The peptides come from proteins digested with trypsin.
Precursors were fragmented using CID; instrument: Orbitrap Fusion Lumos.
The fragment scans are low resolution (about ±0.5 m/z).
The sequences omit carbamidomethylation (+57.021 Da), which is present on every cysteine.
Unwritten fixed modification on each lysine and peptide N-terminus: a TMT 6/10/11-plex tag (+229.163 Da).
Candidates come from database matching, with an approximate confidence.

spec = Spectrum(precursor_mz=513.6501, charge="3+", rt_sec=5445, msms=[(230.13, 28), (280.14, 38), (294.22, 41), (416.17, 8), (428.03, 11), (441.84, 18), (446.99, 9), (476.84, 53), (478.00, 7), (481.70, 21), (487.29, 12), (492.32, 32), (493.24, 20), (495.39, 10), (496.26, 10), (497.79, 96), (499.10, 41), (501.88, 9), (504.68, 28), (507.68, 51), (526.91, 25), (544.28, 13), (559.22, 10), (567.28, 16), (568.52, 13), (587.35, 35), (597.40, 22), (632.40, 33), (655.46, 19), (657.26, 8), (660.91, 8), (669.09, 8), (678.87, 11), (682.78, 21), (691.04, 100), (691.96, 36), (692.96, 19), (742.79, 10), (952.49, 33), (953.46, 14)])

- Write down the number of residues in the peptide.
  10 amino acid residues.

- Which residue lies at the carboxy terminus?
  R = arginine.

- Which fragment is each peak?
  487.29  y4
544.28  y5 +G
657.26  y6 +L
428.03  y8^2 +PT
952.49  y9 +P
476.84  y9^2
587.35  b1 +K
294.22  b1^2
441.84  b4^2 +PPT
526.91  b6^2 +LG
632.40  b8^2 +PN
682.78  b9^2 +T
507.68  prec-H2O^3
953.46  y9 iso1

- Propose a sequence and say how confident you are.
  KPPTLGPNTR (almost certain, 99%)

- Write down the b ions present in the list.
  b1, b4, b6, b8 and b9.

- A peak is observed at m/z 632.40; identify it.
  m/z 632.40 is b8^2: the first 8 residues (KPPTLGPN), charge 2+.

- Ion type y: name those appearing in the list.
  y4, y5, y6, y8 and y9.